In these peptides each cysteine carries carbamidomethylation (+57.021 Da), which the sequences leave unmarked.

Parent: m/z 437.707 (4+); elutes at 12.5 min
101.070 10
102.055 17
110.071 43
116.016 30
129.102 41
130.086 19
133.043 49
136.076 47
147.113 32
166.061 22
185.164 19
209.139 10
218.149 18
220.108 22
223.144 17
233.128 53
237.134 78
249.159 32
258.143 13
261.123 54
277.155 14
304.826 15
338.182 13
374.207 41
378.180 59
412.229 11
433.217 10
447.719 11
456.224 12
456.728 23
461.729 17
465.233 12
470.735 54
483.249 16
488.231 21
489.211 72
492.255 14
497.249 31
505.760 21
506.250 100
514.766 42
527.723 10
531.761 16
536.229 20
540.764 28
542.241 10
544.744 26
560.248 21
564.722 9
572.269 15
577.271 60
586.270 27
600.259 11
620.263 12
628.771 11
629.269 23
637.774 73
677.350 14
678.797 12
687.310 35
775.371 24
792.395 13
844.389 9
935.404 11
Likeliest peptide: VHTGERPYACAQCAK (prob. 99%)
PTMs: only the fixed ones | Chemical formula: C72H114N24O23S2 | Calculated mass: 1746.7930 Da | Matched intensity: 49% | Cleavages seen: 7 of 14 | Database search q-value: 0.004 | Neutral mass: 1746.799 Da
Peak identities: 237.134 b2, 489.211 y4-NH3, 577.271 y5, 378.180 y3, 470.735 b8++, 261.123 PY internal, 233.128 PY-CO internal, 133.043 imm(C(cam)), 136.076 imm(Y), 110.071 imm(H), 129.102 y1-H2O, 147.113 y1, 497.249 b9-H2O++, 586.270 b10++, 488.231 y4-H2O, 560.248 y5-NH3, 130.086 y1-NH3, 218.149 y2, 102.055 imm(E), 461.729 b8-H2O++, 338.182 b3, 209.139 a2, 101.070 imm(Q)

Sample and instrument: Sample conditions: run type: standard; material: synthetic tryptic peptide pool. The spectra come from Orbitrap Fusion ETD, and fragmentation was by HCD. Material: synthetic peptides.